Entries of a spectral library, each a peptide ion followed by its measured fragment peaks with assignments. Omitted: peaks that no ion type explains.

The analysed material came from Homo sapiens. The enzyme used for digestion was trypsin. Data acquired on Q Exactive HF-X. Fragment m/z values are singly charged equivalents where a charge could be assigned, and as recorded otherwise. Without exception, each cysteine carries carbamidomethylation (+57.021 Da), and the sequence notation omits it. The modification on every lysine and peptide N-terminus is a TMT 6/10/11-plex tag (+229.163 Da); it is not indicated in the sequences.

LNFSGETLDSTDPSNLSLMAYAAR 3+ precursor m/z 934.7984
102.055 / 5 = imm E; 120.081 / 8 = imm F
136.076 / 8 = imm Y; 157.097 / 6 = int(PS-CO)
158.092 / 3 = y1-NH3+; 167.081 / 5 = int(PS-H2O)
175.119 / 20 = y1+; 185.092 / 8 = int(PS)
187.071 / 4 = int(GE); 187.144 / 10 = int(TL-CO)
203.066 / 6 = int(DS); 213.087 / 8 = int(DP)
215.139 / 6 = int(TL); 228.134 / 4 = int(NL)
229.118 / 5 = int(LD); 229.130 / 4 = y2-NH3+
230.170 / 28 = tag ion; 246.156 / 8 = y2+
281.125 / 7 = int(PSN-H2O); 299.135 / 20 = int(PSN)
315.259 / 4 = a1+; 317.193 / 10 = y3+
330.166 / 9 = int(TLD); 343.254 / 10 = b1+
412.219 / 10 = int(PSNL); 457.297 / 15 = b2+
551.293 / 19 = y5+; 576.370 / 7 = a3+
604.366 / 19 = b3+; 663.402 / 4 = a4+
682.334 / 23 = y6+; 691.398 / 32 = b4+
748.420 / 20 = b5+; 795.419 / 18 = y7+
849.467 / 11 = a6+; 877.462 / 60 = b6+
882.450 / 60 = y8+; 950.515 / 6 = a7+
960.499 / 24 = b7-H2O+; 978.511 / 53 = b7+
995.534 / 19 = y9+; 1073.579 / 4 = b8-H2O+
1091.596 / 12 = b8+; 1109.573 / 12 = y10+
1188.610 / 5 = b9-H2O+; 1196.608 / 16 = y11+
1206.623 / 29 = b9+; 1275.641 / 17 = b10-H2O+
1293.660 / 100 = b10+; 1408.686 / 11 = y13+
1491.709 / 4 = b12-H2O+; 1509.726 / 28 = b12+
Probability: 99%

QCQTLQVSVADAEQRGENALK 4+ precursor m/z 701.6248
101.071 / 17 = imm Q; 230.170 / 45 = tag ion
242.150 / 11 = int(LQ); 358.229 / 15 = b1+
376.276 / 43 = y1+; 489.360 / 25 = y2+
518.260 / 15 = b2+; 646.318 / 33 = b3+
719.371 / 12 = a4+; 729.356 / 77 = b4-H2O+
747.366 / 100 = b4+; 842.439 / 26 = b5-H2O+
860.450 / 49 = b5+; 860.509 / 8 = y6+
988.508 / 38 = b6+; 1087.577 / 10 = b7+
1144.663 / 26 = y8+; 1214.606 / 11 = b20++
1273.709 / 14 = y9+; 1344.744 / 78 = y10+
1459.776 / 47 = y11+; 1629.876 / 33 = y13+
1698.889 / 8 = y14-H2O+; 1716.908 / 85 = y14+
1815.977 / 38 = y15+; 1927.008 / 9 = y16-NH3+
Probability: 99%

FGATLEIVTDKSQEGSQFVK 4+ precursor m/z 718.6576
101.071 / 5 = imm Q; 102.055 / 10 = imm E
120.081 / 19 = imm F; 216.098 / 6 = int(SQ)
230.170 / 42 = tag ion; 243.134 / 12 = int(LE)
376.276 / 56 = y1+; 377.238 / 4 = b1+
475.344 / 44 = y2+; 505.297 / 10 = b3+
574.341 / 6 = int(TDK); 588.334 / 11 = b4-H2O+
606.345 / 29 = b4+; 622.413 / 35 = y3+
701.419 / 9 = b5-H2O+; 732.461 / 4 = y4-H2O+
733.445 / 4 = y4-NH3+; 750.471 / 7 = y4+
820.477 / 8 = y5-NH3+; 848.472 / 100 = b6+
894.525 / 9 = y6+; 961.556 / 21 = b7+
1595.916 / 15 = y10+; 1633.960 / 9 = b11+
1710.942 / 7 = y11+; 1720.990 / 5 = b12+
1793.969 / 7 = y12-H2O+; 1811.993 / 31 = y12+
1849.050 / 4 = b13+; 1893.039 / 4 = y13-H2O+
1911.059 / 15 = y13+; 1978.091 / 7 = b14+
2035.114 / 6 = b15+
Probability: 99%

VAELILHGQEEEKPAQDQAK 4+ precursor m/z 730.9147
101.071 / 9 = imm Q; 110.071 / 95 = imm H
230.170 / 100 = tag ion; 329.239 / 10 = b1+
376.275 / 56 = y1+; 447.312 / 14 = y2+
529.317 / 19 = b3+; 575.371 / 22 = y3+
642.402 / 72 = b4+; 690.397 / 11 = y4+
755.486 / 76 = b5+; 868.570 / 47 = b6+
986.539 / 32 = y7+; 1005.628 / 9 = b7+
1062.650 / 12 = b8+; 1343.804 / 13 = y8+
1601.888 / 16 = y10+; 1730.931 / 15 = y11+
1898.988 / 9 = y13-NH3+; 1916.012 / 65 = y13+
1935.093 / 9 = b13+; 2053.068 / 41 = y14+
Probability: 99%

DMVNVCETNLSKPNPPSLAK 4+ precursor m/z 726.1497
133.043 / 13 = imm C(cam); 167.081 / 4 = int(PS-H2O)
185.092 / 6 = int(PS); 212.103 / 7 = int(PN)
216.098 / 4 = int(TN); 230.170 / 58 = tag ion
290.080 / 9 = int(CE); 345.197 / 8 = b1+
376.276 / 24 = y1+; 427.286 / 10 = int(SK-H2O)
445.297 / 11 = int(SK); 447.313 / 26 = y2+
476.237 / 19 = b2+; 560.397 / 10 = y3+
575.306 / 26 = b3+; 647.429 / 16 = y4+
655.434 / 21 = int(LSKP); 656.393 / 9 = int(SKPN)
661.353 / 5 = a4+; 689.348 / 72 = b4+
744.482 / 50 = y5+; 760.423 / 9 = a5+
788.417 / 49 = b5+; 841.534 / 100 = y6+
916.974 / 4 = b12-NH3++; 948.448 / 9 = b6+
1052.630 / 21 = y8+; 1077.489 / 8 = b7+
1405.665 / 6 = b10+; 1409.890 / 8 = y9+
1496.920 / 26 = y10+; 1610.006 / 10 = y11+
1724.046 / 9 = y12+; 1821.960 / 7 = a12+
1825.093 / 6 = y13+; 1849.954 / 14 = b12+
1954.133 / 4 = y14+; 2044.026 / 5 = b14-NH3+
2061.055 / 18 = b14+
Probability: 99%